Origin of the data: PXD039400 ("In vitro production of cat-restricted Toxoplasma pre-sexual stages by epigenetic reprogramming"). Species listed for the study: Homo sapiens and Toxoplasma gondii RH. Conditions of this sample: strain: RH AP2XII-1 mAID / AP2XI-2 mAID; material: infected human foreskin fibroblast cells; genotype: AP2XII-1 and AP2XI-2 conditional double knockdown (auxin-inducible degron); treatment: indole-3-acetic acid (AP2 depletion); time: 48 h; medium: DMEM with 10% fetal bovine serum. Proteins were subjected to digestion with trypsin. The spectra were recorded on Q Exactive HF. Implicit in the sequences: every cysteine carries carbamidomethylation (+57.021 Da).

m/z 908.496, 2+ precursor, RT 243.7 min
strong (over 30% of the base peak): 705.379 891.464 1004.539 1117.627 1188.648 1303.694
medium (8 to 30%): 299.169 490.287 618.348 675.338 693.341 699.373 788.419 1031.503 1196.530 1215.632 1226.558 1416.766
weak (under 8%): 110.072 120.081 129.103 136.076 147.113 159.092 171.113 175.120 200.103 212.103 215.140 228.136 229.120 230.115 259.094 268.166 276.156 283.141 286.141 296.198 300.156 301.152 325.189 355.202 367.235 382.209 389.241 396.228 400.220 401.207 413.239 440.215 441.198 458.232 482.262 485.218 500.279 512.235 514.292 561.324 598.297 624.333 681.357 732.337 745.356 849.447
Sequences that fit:
  VAQTLDALLWSGATLEK: high
Modifications: none
Intensity explained: 74%
Cleavages seen: 15 of 16
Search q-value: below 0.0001
Species: Toxoplasma gondii
Observed mass: 1814.977 Da
Residues the ladder does not order: V1-A2
What each peak is:
147.113	y1
276.156	y2
389.241	y3
490.287	y4
561.324	y5
618.348	y6
705.379	y7
891.464	y8
1004.539	y9
1117.627	y10
1188.648	y11
1303.694	y12
1416.766	y13
171.113	b2
299.169	b3
400.220	b4
699.373	b7
129.103	y1-18
382.209	b4-18
681.357	b7-18
200.103	int(AQ)
212.103	int(QT-18)
215.140	int(TL)
229.120	int(LD)
230.115	int(QT)
283.141	int(AQT-18)
300.156	int(LDA)
301.152	int(AQT)
413.239	int(LDAL)
159.092	imm(W)